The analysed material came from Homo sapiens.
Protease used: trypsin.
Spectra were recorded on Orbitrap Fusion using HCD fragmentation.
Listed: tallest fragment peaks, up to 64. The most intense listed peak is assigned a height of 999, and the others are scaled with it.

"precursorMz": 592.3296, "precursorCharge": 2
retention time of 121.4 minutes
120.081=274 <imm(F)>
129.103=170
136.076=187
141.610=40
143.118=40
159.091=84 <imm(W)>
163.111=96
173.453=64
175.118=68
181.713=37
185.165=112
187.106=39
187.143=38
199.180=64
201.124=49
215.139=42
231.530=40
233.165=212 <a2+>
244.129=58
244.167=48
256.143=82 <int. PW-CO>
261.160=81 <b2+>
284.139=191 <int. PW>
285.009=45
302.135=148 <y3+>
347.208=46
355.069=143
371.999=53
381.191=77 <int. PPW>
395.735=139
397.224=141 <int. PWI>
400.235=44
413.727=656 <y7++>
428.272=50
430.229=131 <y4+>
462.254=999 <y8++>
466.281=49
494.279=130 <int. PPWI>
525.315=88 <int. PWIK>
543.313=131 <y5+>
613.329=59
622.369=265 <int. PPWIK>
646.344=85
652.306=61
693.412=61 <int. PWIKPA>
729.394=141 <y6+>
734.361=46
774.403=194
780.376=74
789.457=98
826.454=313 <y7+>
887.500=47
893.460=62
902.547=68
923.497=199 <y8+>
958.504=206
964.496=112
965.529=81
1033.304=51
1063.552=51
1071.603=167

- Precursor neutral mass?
  1182.645 Da [(m/z − 1.00728) × 2].

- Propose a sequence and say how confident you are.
  LFPPWIKPAD
Reliability: 0.99